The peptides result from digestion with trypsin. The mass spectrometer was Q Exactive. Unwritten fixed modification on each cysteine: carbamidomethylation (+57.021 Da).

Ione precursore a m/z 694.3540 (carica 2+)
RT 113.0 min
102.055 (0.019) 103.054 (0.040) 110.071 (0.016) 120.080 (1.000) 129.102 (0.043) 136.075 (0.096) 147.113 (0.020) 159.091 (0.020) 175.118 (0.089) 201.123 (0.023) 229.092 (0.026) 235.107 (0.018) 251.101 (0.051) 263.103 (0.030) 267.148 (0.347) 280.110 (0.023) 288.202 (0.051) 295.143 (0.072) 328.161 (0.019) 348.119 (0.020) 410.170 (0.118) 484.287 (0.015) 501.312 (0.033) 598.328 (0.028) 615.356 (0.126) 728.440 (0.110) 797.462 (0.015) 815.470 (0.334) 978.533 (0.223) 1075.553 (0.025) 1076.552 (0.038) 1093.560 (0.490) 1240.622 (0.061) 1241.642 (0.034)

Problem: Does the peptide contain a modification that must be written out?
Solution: None.

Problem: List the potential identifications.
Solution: FFDYSINNVLR, 99%

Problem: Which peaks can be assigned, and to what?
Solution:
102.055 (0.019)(unassigned) 103.054 (0.040)(unassigned) 110.071 (0.016)(unassigned) 120.080 (1.000)(immonium F) 129.102 (0.043)(unassigned) 136.075 (0.096)(immonium Y) 147.113 (0.020)(unassigned) 159.091 (0.020)(unassigned) 175.118 (0.089)(y1+) 201.123 (0.023)(internal SI) 229.092 (0.026)(internal NN) 235.107 (0.018)(internal FD-CO) 251.101 (0.051)(internal YS) 263.103 (0.030)(internal FD) 267.148 (0.347)(a2+) 280.110 (0.023)(unassigned) 288.202 (0.051)(y2+) 295.143 (0.072)(b2+) 328.161 (0.019)(internal NNV) 348.119 (0.020)(unassigned) 410.170 (0.118)(b3+) 484.287 (0.015)(y4-NH3+) 501.312 (0.033)(y4+) 598.328 (0.028)(y5-NH3+) 615.356 (0.126)(y5+) 728.440 (0.110)(y6+) 797.462 (0.015)(y7-H2O+) 815.470 (0.334)(y7+) 978.533 (0.223)(y8+) 1075.553 (0.025)(y9-H2O+) 1076.552 (0.038)(unassigned) 1093.560 (0.490)(y9+) 1240.622 (0.061)(y10+) 1241.642 (0.034)(unassigned)

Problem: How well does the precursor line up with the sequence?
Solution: The expected m/z is 694.3539, making the error +0.2 ppm.

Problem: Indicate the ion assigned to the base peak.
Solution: m/z 120.080 corresponds to immonium F, i.e. the immonium ion of phenylalanine.